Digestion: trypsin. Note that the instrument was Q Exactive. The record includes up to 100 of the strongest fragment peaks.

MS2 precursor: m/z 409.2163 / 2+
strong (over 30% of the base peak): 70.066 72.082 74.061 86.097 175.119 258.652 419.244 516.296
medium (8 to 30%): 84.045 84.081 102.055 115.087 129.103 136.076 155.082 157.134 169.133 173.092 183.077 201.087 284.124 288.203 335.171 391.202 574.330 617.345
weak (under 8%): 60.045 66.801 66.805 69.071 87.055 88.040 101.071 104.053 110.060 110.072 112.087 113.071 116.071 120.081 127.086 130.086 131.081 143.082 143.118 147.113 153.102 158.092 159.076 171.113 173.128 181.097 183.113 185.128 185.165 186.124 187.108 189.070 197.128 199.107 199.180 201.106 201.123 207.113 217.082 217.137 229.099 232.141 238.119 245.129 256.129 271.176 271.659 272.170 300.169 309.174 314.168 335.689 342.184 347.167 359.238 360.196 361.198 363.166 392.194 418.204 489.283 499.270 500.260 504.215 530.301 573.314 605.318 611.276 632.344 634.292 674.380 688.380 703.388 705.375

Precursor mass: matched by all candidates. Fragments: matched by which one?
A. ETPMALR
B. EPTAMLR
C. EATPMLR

The answer is C. Matching b and y ions: 4 for A, 4 for B and 9 for C.

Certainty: secure
Ion assignments: {"86.10": "imm L/I", "516.30": "y4", "74.06": "imm T", "258.65": "y4^2+", "70.07": "imm P", "175.12": "y1", "419.24": "y3", "173.09": "a2", "288.20": "y2", "84.05": "imm E-18", "201.09": "b2", "102.06": "a1", "183.08": "b2-18", "617.35": "y5", "284.12": "b3-18", "201.11": "internal-PM-28", "158.09": "y1-17", "271.18": "y2-17", "171.11": "internal-TP-28", "229.10": "internal-PM", "181.10": "internal-TP-18", "104.05": "imm M", "309.17": "y5^2+", "300.17": "y5-18^2+", "499.27": "y4-17", "112.09": "imm R-17", "342.18": "internal-PML", "335.69": "y6-18^2+", "688.38": "y6", "199.11": "internal-TP"}